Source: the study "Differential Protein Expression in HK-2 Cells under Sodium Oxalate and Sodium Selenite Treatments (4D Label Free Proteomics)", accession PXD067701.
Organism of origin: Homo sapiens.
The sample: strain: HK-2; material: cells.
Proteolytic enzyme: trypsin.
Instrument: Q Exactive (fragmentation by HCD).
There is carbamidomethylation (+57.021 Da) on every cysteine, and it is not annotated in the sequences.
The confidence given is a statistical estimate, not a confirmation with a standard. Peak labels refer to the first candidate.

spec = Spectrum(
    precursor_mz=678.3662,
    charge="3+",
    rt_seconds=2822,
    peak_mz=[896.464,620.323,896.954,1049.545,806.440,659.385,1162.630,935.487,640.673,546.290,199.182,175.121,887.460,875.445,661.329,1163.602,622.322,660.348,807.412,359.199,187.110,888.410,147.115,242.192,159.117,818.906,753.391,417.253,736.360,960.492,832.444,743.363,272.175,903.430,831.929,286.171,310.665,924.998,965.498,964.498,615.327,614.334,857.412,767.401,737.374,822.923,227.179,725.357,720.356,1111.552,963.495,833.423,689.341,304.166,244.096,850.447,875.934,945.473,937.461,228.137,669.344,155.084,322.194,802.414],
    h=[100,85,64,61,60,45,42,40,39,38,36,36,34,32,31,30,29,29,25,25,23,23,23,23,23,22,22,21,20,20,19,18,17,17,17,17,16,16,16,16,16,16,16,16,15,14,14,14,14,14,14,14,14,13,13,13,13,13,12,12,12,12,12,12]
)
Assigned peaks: 175.121 y1 +R; 304.166 y2 +E; 417.253 y3 +L; 546.290 y4 +E; 659.385 y5 +L; 806.440 y6 +F; 935.487 y7 +E; 1049.545 y8 +N; 1162.630 y9 +L; 767.401 y12++ +NEK; 831.929 y13++ +E; 896.464 y14++ +E; 960.492 y15++ +K; 640.673 y15+++; 242.192 b2 +LK; 743.363 b6; 822.923 y13-H2O++; 887.460 y14-H2O++; 725.357 b6-H2O
Best candidate: LKEENEKLNEFLELER
P(correct): 0.99
Next best: none close
Monoisotopic mass: 2032.0477 Da | Precursor error: +14.3 ppm | Protein match: Cytospin-B (SPECC1, Q5M775)